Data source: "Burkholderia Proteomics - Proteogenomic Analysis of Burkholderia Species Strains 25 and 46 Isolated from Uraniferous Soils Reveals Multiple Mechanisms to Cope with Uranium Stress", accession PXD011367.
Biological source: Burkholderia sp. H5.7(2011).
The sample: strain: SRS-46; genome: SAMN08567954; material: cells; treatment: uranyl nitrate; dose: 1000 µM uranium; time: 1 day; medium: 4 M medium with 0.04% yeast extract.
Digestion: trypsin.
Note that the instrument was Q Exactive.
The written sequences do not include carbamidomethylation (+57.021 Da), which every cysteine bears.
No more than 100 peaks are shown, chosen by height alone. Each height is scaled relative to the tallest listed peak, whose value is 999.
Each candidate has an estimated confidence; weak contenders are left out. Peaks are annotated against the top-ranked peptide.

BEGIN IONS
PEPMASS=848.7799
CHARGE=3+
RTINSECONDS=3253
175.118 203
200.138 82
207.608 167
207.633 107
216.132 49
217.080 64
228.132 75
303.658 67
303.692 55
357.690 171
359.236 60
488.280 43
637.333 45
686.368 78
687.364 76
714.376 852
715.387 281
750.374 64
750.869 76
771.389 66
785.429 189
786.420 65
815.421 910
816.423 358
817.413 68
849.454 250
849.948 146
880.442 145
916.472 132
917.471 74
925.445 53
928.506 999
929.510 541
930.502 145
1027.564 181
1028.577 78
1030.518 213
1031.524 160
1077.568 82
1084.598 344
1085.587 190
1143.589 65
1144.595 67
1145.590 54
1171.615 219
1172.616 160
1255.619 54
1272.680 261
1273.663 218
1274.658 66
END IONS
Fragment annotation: 175.118 y1, 200.138 internal NI-CO, 217.080 b2, 228.132 internal NI, 357.690 y6++, 359.236 y3, 488.280 y4, 686.368 b6, 714.376 y6, 750.374 b14-H2O++, 750.869 b14-NH3++, 785.429 b7, 815.421 y7, 816.423 y7 M+1, 880.442 y16++, 916.472 b8, 917.471 b8 M+1, 928.506 y8, 929.510 y8 M+1, 1027.564 y9, 1030.518 b9, 1031.524 b9 M+1, 1084.598 y10, 1143.589 b10, 1144.595 b10 M+1, 1145.590 b10 M+2, 1171.615 y11, 1172.616 y11 M+1, 1255.619 b11-NH3, 1272.680 y12
Ranked matches:
1. TDLDKLVMNIETSGVITPEEAIR (0.99)
Modified residues: none
Formula: C109H186N28O39S
Calculated mass: 2543.3153 Da
Error: +1.0 ppm
Share of listed intensity explained: 75%
Bonds covered: 16 of 22
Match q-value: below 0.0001
Precursor neutral mass: 2543.318 Da